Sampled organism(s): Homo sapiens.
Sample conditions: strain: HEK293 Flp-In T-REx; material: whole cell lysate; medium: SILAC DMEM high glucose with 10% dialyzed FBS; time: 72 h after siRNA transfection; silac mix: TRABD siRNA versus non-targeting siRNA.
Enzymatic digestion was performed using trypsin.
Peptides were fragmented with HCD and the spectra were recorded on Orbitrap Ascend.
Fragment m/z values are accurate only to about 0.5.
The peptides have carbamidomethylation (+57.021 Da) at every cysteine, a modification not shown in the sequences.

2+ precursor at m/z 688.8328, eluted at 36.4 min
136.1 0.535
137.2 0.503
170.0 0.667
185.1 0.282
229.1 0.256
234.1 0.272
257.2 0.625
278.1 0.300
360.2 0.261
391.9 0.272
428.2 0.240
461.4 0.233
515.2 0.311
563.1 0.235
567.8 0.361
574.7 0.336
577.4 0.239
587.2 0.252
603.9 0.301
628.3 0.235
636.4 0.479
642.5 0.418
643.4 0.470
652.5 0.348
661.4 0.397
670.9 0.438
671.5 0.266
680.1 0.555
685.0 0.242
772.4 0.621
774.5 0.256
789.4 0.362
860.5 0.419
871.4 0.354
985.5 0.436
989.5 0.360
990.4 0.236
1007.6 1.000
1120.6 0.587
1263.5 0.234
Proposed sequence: IDYNVEQSCIK[+8.0142] - 99%
Precursor error: -1.6 ppm
Intensity explained: 32%
Protein: Syntaxin-16 (STX16, O14662)
Precursor neutral mass: 1375.651 Da
Order not fixed by the main ion series: C9-K11
Assigned peaks: 428.2 = y(3) | 515.2 = y(4) | 643.4 = y(5) | 772.4 = y(6) | 871.4 = y(7) | 985.5 = y(8) | 574.7 = y(9)²⁺ | 1263.5 = y(10) | 229.1 = b(2) | 587.2 = b(5)-H2O | 577.4 = a(5) | 680.1 = prec-H2O²⁺ | 136.1 = Y immonium